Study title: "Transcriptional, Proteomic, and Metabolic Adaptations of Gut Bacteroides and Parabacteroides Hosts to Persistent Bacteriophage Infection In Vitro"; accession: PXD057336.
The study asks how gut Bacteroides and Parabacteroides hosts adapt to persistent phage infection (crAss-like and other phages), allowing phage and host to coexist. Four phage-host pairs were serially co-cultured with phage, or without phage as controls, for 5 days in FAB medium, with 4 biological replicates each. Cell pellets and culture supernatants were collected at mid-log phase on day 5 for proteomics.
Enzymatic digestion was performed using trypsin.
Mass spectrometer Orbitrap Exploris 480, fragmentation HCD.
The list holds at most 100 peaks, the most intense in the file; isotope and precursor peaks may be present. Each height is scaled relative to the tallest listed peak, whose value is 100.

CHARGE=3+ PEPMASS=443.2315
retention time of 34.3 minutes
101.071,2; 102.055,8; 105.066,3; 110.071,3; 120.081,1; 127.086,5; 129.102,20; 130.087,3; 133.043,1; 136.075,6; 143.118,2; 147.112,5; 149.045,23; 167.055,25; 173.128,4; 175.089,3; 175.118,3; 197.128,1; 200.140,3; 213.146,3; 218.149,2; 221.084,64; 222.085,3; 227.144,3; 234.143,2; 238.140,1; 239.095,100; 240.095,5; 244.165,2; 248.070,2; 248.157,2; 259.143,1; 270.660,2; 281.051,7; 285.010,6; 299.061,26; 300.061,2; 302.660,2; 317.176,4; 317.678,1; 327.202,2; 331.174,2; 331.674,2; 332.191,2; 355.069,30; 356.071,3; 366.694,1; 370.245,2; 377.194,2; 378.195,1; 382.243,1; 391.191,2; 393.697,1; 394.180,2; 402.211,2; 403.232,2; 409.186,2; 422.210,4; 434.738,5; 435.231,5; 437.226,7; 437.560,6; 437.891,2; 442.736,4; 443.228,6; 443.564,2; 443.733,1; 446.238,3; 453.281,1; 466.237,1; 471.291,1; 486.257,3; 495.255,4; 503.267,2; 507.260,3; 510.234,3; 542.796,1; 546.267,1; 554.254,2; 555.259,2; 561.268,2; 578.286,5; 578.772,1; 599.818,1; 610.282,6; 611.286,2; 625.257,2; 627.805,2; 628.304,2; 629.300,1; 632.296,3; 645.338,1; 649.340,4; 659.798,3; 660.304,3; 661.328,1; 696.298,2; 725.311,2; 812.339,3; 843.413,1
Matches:
1) ENLKGHAAIC(cam)SK 0.90
Modifications: carbamidomethylation on C10
Theoretical neutral mass: 1326.6714 Da
Order taken from the database: none
Peak labels:
mz,ion
147.11,y1+
234.14,y2+
394.18,y3+
507.26,y4+
578.29,y5+
649.34,y6+
393.70,y7++
843.41,y8+
422.21,y8++
486.26,y9++
542.80,y10++
599.82,y11++
129.10,y1-H2O+
130.09,y1-NH3+
561.27,y5-NH3+
632.30,y6-NH3+
661.33,b6-H2O+
331.17,b6-H2O++
366.69,b7-H2O++
402.21,b8-H2O++
102.06,a1+
437.23,p-H2O+++
443.23,p+++
110.07,imm(H)
133.04,imm(C(cam))
331.67,b6-H2O++ isotope
437.56,p-H2O+++ isotope
437.89,p-H2O+++ 2nd isotope
443.56,p+++ isotope
Further peaks fit a co-eluting peptide: M(ox)KNIEADTSM(ox)R (3+, m/z 443.20): y1+ 175.12, y3+ 409.19, b4+ 503.27, y4+ 510.23, y5+ 625.26, y6+ 696.30